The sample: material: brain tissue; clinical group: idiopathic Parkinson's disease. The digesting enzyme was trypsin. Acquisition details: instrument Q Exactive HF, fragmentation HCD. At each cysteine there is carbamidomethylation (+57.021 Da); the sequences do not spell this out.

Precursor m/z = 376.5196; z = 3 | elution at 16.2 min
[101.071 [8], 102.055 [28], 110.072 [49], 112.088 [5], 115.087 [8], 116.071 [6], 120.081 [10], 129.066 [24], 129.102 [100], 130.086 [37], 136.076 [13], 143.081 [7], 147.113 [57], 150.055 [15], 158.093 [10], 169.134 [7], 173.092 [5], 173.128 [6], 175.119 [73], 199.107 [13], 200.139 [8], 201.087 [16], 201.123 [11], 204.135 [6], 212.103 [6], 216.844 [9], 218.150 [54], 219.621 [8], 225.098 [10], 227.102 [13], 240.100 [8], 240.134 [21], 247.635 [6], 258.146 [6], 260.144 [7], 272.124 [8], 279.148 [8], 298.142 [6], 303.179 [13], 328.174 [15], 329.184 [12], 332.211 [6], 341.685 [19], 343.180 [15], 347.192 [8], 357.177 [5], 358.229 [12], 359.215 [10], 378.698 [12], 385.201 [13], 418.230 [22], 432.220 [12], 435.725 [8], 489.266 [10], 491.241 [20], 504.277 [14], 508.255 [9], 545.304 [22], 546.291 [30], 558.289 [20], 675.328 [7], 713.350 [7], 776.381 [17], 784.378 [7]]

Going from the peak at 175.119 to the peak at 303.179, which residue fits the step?
The match is glutamine (Q): gap 128.060, residue mass 128.059.

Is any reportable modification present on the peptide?
No, none.

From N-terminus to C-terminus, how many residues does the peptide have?
Residues: 9.

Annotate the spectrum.
- 175.119: y1+ +R
- 303.179: y2+ +Q
- 432.220: y3+ +E
- 545.304: y4+ +L
- 341.685: y5++ +H
- 385.201: y6++ +S
- 435.725: y7++ +T
- 158.093: y1-NH3+
- 491.241: y8-NH3++
- 240.100: b2-H2O+
- 102.055: a1+
- 508.255: int HLEQ
- 101.071: immonium Q
- 110.072: immonium H
- 112.088: immonium R-NH3

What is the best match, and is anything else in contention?
EQTSHLEQR (confident)

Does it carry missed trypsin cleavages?
Zero.

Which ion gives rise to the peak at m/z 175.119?
At m/z 175.119 the ion is y1+, which denotes the last residue (R), charge 1+.